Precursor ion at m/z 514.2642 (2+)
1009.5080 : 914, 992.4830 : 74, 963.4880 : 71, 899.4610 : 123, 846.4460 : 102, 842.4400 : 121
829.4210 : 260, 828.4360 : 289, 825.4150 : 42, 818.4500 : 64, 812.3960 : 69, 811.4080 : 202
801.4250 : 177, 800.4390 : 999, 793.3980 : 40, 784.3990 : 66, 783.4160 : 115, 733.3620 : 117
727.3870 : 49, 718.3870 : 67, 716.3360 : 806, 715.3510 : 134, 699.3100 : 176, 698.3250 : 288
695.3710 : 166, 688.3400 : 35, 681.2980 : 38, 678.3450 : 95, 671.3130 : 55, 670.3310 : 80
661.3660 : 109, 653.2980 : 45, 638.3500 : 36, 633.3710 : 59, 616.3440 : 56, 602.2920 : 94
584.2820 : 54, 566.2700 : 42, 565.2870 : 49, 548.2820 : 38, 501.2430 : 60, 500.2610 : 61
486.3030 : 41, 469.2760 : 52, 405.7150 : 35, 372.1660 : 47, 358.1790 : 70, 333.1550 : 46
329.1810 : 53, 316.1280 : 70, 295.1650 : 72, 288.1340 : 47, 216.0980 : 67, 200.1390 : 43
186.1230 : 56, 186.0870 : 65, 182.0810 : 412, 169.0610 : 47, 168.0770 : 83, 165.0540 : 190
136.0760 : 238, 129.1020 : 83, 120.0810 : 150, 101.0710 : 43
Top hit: QGFGKTNIY
Certainty: firm
Modifications: none; Calculated mass: 1026.5134 Da; Mass error: +0.4 ppm; Matched intensity: 48%; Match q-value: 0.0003; Protein: STING ER exit protein (STEEP1, Q9H5V9); Residues the ladder does not order: K5-N7
Interpreted peaks:
101.0710 a1
120.0810 imm. F
136.0760 imm. Y
168.0770 b2-H2O
169.0610 b2-NH3
182.0810 y1
186.0870 b2
186.1230 int GK
216.0980 int TN
295.1650 y2
316.1280 b3-NH3
329.1810 int TNI
333.1550 b3
358.1790 b7-H2O^2
372.1660 b4-H2O
500.2610 b5-H2O
501.2430 b5-NH3
602.2920 b6-NH3
638.3500 y5
678.3450 y6-NH3
695.3710 y6
715.3510 b7-H2O
716.3360 b7-NH3
733.3620 b7
818.4500 a8
825.4150 y7-NH3
828.4360 b8-H2O
829.4210 b8-NH3
842.4400 y7
846.4460 b8
899.4610 y8

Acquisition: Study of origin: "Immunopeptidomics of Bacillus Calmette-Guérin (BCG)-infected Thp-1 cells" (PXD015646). Conditions of this sample: organism: Homo sapiens infected with Mycobacterium bovis BCG; strain: THP-1; material: macrophage-like cells (PMA-differentiated); treatment: infection with BCG-GFP; extract: HLA class I-bound peptides (W6/32 immunoprecipitation); fraction: pooled odd HPLC fractions. The peptides under study were measured in the absence of a protease digestion step. The peptides were measured on Orbitrap Fusion Lumos.